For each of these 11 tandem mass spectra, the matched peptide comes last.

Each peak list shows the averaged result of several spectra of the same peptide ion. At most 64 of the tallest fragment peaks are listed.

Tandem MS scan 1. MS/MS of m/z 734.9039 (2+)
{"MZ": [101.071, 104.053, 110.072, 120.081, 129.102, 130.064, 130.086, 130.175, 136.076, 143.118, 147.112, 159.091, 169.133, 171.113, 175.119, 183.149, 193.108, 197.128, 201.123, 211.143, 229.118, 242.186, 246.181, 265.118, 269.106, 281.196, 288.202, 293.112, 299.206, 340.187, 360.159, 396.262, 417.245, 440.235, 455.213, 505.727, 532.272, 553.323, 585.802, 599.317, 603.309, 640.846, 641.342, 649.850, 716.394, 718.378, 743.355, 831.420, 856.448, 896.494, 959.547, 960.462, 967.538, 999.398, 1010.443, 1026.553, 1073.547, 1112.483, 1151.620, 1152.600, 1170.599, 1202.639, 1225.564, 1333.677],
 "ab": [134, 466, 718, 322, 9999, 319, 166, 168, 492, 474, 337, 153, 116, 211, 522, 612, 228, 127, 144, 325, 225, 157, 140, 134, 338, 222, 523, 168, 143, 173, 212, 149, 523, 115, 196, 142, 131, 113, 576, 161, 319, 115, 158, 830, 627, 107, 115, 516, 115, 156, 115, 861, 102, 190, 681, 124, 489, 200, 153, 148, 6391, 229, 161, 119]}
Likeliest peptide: GLKPIEDIADELR
ID confidence: confident, 99%
Molecular formula: C64H109N17O22
Cleavages seen: 11 of 12
Assigned peaks: 175.119 is y1; 288.202 is y2; 417.245 is y3; 532.272 is y4; 603.309 is y5; 716.394 is y6; 831.420 is y7; 960.462 is y8; 1073.547 is y9; 1170.599 is y10; 585.802 is y10(2+); 649.850 is y11(2+); 171.113 is b2; 299.206 is b3; 396.262 is b4; 640.846 is y11-H2O(2+); 641.342 is y11-NH3(2+); 281.196 is b3-H2O; 143.118 is a2; 183.149 is PI-CO internal; 201.123 is DI-CO internal; 211.143 is PI internal; 229.118 is DI internal; 242.186 is LK internal; 340.187 is PIE internal; 455.213 is PIED internal

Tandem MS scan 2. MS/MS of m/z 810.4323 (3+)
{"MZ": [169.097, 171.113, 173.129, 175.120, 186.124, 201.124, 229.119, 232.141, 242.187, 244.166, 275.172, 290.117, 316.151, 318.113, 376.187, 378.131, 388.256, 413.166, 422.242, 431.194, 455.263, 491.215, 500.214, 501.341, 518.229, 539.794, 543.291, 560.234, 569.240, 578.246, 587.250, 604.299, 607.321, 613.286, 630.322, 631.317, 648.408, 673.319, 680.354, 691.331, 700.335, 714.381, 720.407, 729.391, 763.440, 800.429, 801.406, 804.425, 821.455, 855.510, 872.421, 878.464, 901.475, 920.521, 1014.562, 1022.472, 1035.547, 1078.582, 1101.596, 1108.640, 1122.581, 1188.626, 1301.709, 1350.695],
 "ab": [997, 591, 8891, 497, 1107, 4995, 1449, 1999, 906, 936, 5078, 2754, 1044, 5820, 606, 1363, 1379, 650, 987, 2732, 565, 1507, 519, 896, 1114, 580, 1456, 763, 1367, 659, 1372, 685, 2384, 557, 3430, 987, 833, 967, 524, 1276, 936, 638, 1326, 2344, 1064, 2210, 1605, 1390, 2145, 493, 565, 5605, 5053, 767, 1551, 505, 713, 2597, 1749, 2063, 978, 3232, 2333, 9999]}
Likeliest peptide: QIHDWNDLIK[Carboxymethyl]PGVSVITPNPK
ID confidence: fairly confident, 90%
Molecular formula: C110H173N29O33
Cleavages seen: 4 of 20
Assigned peaks: 244.166 is y2; 455.263 is y4; 1108.640 is y11; 1022.472 is b8; 804.425 is p-H2O(3+)

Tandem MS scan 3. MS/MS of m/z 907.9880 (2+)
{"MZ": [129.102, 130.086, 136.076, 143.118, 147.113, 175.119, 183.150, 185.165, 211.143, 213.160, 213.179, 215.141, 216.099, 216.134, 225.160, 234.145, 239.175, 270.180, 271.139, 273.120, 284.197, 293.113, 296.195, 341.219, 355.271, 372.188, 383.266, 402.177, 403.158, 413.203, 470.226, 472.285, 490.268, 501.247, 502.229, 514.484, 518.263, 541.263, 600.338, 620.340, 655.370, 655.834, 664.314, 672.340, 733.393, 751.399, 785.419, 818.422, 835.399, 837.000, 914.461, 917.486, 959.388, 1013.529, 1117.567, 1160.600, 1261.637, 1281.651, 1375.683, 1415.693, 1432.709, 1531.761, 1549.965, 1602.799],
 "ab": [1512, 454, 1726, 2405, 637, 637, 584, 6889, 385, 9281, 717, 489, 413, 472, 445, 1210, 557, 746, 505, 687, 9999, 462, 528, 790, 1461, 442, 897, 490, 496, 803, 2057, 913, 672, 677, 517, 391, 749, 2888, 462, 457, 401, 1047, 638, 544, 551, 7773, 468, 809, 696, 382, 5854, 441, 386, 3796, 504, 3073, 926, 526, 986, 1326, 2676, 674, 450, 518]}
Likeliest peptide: LVAVGNTFVYPIAGY[Oxidation]SK
ID confidence: confident, 99%
Molecular formula: C86H131N19O24
Cleavages seen: 14 of 16
Assigned peaks: 147.113 is y1; 234.145 is y2; 413.203 is y3; 470.226 is y4; 541.263 is y5; 751.399 is y7; 914.461 is y8; 1013.529 is y9; 1160.600 is y10; 1261.637 is y11; 1375.683 is y12; 1432.709 is y13; 213.160 is b2; 284.197 is b3; 383.266 is b4; 129.102 is y1-H2O; 130.086 is y1-NH3; 216.134 is y2-H2O; 733.393 is y7-H2O; 1415.693 is y13-NH3; 785.419 is b8-NH3; 185.165 is a2; 355.271 is a4; 183.150 is PI-CO internal; 211.143 is PI internal; 216.099 is NT internal; 270.180 is VAV internal; 271.139 is VGN internal; 273.120 is GNT internal; 372.188 is VGNT internal; 518.263 is PIAGY[Oxidation] internal; 136.076 is Y immonium

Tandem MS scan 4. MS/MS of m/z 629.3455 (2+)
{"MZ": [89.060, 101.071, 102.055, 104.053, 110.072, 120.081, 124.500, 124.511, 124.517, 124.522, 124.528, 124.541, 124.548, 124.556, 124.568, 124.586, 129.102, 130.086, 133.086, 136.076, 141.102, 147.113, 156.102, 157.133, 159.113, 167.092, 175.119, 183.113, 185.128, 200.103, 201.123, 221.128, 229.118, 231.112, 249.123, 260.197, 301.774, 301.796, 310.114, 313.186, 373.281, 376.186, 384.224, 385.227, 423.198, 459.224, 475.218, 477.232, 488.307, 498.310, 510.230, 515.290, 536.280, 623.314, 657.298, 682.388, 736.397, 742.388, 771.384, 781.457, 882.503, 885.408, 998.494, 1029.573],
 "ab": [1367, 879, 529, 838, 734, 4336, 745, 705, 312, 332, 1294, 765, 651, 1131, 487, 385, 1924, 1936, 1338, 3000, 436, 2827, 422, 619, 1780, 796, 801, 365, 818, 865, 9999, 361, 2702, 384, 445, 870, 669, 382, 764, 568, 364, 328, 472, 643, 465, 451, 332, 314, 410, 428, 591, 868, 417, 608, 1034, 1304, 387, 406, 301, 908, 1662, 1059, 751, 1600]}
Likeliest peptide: DIFTVH[Carbamidomethyl]DILK
ID confidence: confident, 98%
Molecular formula: C58H92N14O17
Cleavages seen: 8 of 9
Assigned peaks: 147.113 is y1; 260.197 is y2; 373.281 is y3; 488.307 is y4; 682.388 is y5; 781.457 is y6; 882.503 is y7; 1029.573 is y8; 515.290 is y8(2+); 229.118 is b2; 376.186 is b3; 477.232 is b4; 885.408 is b7; 998.494 is b8; 129.102 is y1-H2O; 130.086 is y1-NH3; 459.224 is b4-H2O; 201.123 is a2; 221.128 is FT-CO internal; 231.112 is FT-H2O internal; 249.123 is FT internal; 310.114 is H[Carbamidomethyl]D internal; 423.198 is H[Carbamidomethyl]DI internal; 510.230 is TVH[Carbamidomethyl]D internal; 536.280 is H[Carbamidomethyl]DIL internal; 110.072 is H immonium; 120.081 is F immonium

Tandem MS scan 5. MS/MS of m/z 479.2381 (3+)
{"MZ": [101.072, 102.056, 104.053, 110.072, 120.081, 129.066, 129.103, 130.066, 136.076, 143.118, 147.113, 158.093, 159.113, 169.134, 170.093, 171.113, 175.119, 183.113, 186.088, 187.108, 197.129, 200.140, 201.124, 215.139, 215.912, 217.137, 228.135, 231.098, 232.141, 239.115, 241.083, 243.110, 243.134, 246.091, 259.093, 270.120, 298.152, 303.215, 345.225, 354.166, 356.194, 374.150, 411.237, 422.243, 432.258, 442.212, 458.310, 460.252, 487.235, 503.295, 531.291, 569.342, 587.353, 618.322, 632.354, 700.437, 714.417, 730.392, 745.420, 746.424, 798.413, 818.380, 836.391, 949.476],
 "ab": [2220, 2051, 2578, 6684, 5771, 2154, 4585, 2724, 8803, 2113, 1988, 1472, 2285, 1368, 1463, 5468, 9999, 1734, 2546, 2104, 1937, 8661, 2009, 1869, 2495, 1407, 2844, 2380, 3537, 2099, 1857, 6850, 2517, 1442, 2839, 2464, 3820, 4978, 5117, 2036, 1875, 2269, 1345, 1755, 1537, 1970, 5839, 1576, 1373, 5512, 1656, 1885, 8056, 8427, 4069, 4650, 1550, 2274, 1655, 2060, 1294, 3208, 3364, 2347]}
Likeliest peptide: IGANMIW[Dioxidation]DAEKR
ID confidence: confident, 99%
Molecular formula: C61H98N18O20S
Cleavages seen: 9 of 11
Assigned peaks: 175.119 is y1; 303.215 is y2; 432.258 is y3; 503.295 is y4; 618.322 is y5; 836.391 is y6; 949.476 is y7; 171.113 is b2; 356.194 is b4; 487.235 is b5; 158.093 is y1-NH3; 143.118 is a2; 243.110 is GAN internal; 374.150 is GANM internal; 102.056 is E immonium; 104.053 is M immonium

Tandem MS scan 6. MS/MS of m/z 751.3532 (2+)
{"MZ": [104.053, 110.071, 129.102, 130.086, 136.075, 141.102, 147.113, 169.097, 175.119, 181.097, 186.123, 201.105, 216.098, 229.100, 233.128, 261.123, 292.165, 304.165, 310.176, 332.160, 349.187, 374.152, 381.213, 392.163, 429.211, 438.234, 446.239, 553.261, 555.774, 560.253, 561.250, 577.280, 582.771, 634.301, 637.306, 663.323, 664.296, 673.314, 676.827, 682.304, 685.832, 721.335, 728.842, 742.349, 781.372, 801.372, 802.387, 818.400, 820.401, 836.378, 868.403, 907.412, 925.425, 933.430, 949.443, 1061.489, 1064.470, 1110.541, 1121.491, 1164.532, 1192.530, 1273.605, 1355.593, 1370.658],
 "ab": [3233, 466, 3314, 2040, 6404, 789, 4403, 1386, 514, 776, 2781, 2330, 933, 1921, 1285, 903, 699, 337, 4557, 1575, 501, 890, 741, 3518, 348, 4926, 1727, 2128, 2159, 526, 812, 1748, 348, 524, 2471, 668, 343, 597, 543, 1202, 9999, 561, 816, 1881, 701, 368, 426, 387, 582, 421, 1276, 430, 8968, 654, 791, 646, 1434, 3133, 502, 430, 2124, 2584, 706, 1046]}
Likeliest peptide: MPYK[Carboxymethyl]GSVENGAYK
ID confidence: confident, 99%
Molecular formula: C66H100N16O22S
Cleavages seen: 7 of 12
Assigned peaks: 147.113 is y1; 310.176 is y2; 381.213 is y3; 438.234 is y4; 1110.541 is y10; 555.774 is y10(2+); 1273.605 is y11; 637.306 is y11(2+); 1370.658 is y12; 685.832 is y12(2+); 229.100 is b2; 392.163 is b3; 1064.470 is b9; 1121.491 is b10; 561.250 is b10(2+); 1192.530 is b11; 1355.593 is b12; 129.102 is y1-H2O; 130.086 is y1-NH3; 292.165 is y2-H2O; 664.296 is y6-NH3; 332.160 is y6-H2O(2+); 907.412 is y9-NH3; 676.827 is y12-H2O(2+); 374.152 is b3-H2O; 560.253 is b4-H2O; 201.105 is a2; 1164.532 is a11; 742.349 is p-H2O(2+); 233.128 is PY-CO internal; 261.123 is PY internal; 104.053 is M immonium; 136.075 is Y immonium

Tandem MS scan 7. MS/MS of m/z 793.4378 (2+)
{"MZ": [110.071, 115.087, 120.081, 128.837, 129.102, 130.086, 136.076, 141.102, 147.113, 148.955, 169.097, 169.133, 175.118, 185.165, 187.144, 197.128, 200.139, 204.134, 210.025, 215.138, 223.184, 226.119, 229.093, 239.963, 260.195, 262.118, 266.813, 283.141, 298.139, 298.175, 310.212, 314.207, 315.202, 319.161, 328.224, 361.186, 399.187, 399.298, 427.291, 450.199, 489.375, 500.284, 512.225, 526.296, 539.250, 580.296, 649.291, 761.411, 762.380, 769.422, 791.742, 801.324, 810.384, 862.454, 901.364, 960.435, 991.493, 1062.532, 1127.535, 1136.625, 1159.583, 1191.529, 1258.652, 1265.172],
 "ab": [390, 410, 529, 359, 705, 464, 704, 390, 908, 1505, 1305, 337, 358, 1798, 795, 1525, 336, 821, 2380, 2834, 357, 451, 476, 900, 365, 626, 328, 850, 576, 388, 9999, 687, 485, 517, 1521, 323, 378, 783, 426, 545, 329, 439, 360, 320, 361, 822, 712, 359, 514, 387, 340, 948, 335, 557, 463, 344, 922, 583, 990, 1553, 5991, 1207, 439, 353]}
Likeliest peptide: LTIVPAQ[Deamidated]TSAEDVLK
ID confidence: confident, 99%
Molecular formula: C70H120N16O25
Cleavages seen: 9 of 14
Assigned peaks: 147.113 is y1; 260.195 is y2; 761.411 is y7; 862.454 is y8; 991.493 is y9; 1062.532 is y10; 1159.583 is y11; 580.296 is y11(2+); 1258.652 is y12; 215.138 is b2; 328.224 is b3; 427.291 is b4; 129.102 is y1-H2O; 130.086 is y1-NH3; 197.128 is b2-H2O; 310.212 is b3-H2O; 187.144 is a2; 399.298 is a4; 141.102 is PA-CO internal; 169.097 is PA internal; 298.139 is PAQ[Deamidated] internal; 314.207 is TIV internal; 399.187 is PAQ[Deamidated]T internal

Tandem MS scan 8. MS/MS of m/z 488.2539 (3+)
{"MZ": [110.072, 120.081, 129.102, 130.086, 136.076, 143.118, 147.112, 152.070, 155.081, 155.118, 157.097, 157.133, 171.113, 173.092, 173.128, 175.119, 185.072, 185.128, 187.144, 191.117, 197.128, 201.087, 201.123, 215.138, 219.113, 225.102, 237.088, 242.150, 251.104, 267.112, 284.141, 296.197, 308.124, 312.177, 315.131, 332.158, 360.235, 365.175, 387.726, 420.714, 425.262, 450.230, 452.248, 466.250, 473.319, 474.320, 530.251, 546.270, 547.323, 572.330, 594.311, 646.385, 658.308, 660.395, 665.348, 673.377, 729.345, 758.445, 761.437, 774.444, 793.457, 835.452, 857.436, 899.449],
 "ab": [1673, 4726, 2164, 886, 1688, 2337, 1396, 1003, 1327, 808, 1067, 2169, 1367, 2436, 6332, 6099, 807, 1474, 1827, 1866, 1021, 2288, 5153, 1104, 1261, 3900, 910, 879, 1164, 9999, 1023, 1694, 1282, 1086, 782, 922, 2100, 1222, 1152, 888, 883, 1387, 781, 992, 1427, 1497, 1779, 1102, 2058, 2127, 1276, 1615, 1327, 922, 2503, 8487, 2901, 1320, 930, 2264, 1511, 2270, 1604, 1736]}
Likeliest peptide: LSIAY[Oxidation]GIAQAM[Oxidation]HR
ID confidence: confident, 99%
Molecular formula: C63H103N19O19S
Cleavages seen: 7 of 12
Assigned peaks: 175.119 is y1; 312.177 is y2; 530.251 is y4; 658.308 is y5; 729.345 is y6; 365.175 is y6(2+); 899.449 is y8; 450.230 is y8(2+); 201.123 is b2; 466.250 is y4-CH4SO; 594.311 is y5-CH4SO; 665.348 is y6-CH4SO; 835.452 is y8-CH4SO; 296.197 is b3-H2O; 173.128 is a2; 242.150 is GIA internal; 308.124 is AY[Oxidation]G internal; 110.072 is H immonium; 136.076 is Y immonium

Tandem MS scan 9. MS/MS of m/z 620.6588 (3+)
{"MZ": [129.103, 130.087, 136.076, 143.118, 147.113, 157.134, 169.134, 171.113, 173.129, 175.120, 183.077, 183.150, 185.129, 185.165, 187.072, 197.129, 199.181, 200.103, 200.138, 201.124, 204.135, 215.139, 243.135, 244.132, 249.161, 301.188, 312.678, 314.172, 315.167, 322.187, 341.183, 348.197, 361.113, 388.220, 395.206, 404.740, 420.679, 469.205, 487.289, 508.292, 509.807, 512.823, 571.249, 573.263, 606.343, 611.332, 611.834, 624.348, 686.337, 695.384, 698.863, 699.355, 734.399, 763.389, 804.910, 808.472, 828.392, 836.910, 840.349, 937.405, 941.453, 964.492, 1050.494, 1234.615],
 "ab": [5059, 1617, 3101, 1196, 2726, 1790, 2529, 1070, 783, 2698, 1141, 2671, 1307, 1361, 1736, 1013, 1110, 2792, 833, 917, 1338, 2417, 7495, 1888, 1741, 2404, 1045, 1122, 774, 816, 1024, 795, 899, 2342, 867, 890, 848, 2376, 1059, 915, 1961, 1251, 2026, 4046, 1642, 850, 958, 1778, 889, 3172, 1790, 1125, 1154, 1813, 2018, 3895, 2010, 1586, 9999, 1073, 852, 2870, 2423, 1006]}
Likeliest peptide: CCRPIPGDPIIAHVSPGK
ID confidence: confident, 99%
Molecular formula: C81H134N24O22S2
Cleavages seen: 10 of 17
Assigned peaks: 147.113 is y1; 204.135 is y2; 301.188 is y3; 388.220 is y4; 487.289 is y5; 624.348 is y6; 312.678 is y6(2+); 695.384 is y7; 348.197 is y7(2+); 808.472 is y8; 404.740 is y8(2+); 509.807 is y10(2+); 573.263 is b5; 129.103 is y1-H2O; 130.087 is y1-NH3; 606.343 is y6-H2O; 322.187 is IAH internal; 341.183 is VSPG internal; 395.206 is AHVS internal

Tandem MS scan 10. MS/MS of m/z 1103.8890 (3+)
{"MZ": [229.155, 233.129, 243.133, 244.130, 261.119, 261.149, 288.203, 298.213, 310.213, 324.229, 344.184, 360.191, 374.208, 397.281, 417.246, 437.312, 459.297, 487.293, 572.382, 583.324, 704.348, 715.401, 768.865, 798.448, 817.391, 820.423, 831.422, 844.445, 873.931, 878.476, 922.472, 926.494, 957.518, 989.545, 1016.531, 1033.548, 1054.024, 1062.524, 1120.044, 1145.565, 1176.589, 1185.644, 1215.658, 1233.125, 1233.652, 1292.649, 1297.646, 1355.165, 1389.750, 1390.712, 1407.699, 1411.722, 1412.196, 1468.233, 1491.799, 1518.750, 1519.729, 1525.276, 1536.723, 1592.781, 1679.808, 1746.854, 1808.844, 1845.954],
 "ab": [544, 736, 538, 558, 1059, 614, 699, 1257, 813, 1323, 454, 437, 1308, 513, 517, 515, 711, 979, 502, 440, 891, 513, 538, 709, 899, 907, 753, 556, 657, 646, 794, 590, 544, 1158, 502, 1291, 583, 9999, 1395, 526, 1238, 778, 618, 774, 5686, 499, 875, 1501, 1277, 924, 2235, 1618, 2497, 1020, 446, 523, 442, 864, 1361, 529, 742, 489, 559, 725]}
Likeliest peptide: YPLLLDELLDPDTLYQPTATDAYRDELR
ID confidence: fairly confident, 90%
Molecular formula: C149H229N35O50
Cleavages seen: 11 of 27
Assigned peaks: 288.203 is y2; 417.246 is y3; 922.472 is y7; 1407.699 is y12; 704.348 is y12(2+); 1412.196 is y24(2+); 1525.276 is y26(2+); 261.119 is b2; 374.208 is b3; 487.293 is b4; 715.401 is b6; 844.445 is b7; 957.518 is b8; 1185.644 is b10; 1054.024 is y18-H2O(2+); 233.129 is a2; 459.297 is a4; 324.229 is PLL internal; 437.312 is PLLL internal

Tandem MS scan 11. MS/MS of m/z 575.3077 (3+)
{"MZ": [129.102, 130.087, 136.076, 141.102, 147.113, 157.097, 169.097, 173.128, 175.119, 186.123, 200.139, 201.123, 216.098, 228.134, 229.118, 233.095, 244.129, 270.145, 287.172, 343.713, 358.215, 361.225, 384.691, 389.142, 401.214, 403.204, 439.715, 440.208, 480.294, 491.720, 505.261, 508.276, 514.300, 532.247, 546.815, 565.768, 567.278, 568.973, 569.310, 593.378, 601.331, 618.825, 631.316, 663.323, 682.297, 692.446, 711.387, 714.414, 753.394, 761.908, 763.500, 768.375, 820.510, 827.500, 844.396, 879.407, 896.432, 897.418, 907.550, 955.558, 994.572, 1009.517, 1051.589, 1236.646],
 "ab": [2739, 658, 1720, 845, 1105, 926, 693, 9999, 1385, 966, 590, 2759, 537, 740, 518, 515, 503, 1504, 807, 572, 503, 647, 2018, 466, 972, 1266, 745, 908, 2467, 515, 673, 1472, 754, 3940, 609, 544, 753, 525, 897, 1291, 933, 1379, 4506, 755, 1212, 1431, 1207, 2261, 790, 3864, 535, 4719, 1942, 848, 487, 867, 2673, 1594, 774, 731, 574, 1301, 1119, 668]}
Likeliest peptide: TVTK[Carboxymethyl]NIIQHVENNR
ID confidence: confident, 99%
Molecular formula: C72H122N24O25
Cleavages seen: 9 of 13
Assigned peaks: 175.119 is y1; 403.204 is y3; 532.247 is y4; 631.316 is y5; 768.375 is y6; 384.691 is y6(2+); 896.432 is y7; 1009.517 is y8; 505.261 is y8(2+); 1236.646 is y10; 618.825 is y10(2+); 201.123 is b2; 879.407 is y7-NH3; 439.715 is y7-H2O(2+); 440.208 is y7-NH3(2+); 753.394 is y12-H2O(2+); 173.128 is a2; 200.139 is NI-CO internal; 228.134 is NI internal; 229.118 is VE internal

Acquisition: organism=Escherichia coli. Fragmentation technique: HCD.